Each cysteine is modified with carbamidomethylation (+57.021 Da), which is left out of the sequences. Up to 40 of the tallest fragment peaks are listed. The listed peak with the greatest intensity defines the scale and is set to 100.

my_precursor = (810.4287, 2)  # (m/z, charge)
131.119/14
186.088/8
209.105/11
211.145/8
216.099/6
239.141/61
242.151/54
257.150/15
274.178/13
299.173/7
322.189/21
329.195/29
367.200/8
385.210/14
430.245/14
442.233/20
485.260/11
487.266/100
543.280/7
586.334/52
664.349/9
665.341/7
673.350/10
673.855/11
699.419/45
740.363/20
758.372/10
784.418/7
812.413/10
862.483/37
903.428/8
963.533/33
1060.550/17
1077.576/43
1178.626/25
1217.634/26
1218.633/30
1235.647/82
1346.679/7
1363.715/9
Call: [Acetyl]-TLQGTNTYLVGTGPR
Estimated confidence: very strong, 99%
Modifications: acetylation on the N-terminus
Elemental formula: C70H114N20O24
Backbone bonds with an ion: 11 of 14
Taxon: Homo sapiens
Order taken from the database: T1-L2, G13-R15
Explained peaks: y3 (329.20) | y4 (430.25) | y5 (487.27) | y6 (586.33) | y7 (699.42) | y8 (862.48) | y9 (963.53) | y10 (1077.58) | y11 (1178.63) | y12 (1235.65) | y13 (1363.72) | b2 (257.15) | b3 (385.21) | b4 (442.23) | b5 (543.28) | b7 (758.37) | y10-NH3 (1060.55) | y12-H2O (1217.63) | y13-NH3 (1346.68) | y13-H2O++ (673.35) | b2-H2O (239.14) | b3-H2O (367.20) | b7-H2O (740.36) | b8-H2O (903.43) | internal-QG (186.09) | internal-TN (216.10) | internal-LQ (242.15) | internal-LQG (299.17) | y13-H2O++ 13C (673.86) | y12-H2O 13C (1218.63)

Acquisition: Species sampled: Homo sapiens. Frag. method: HCD.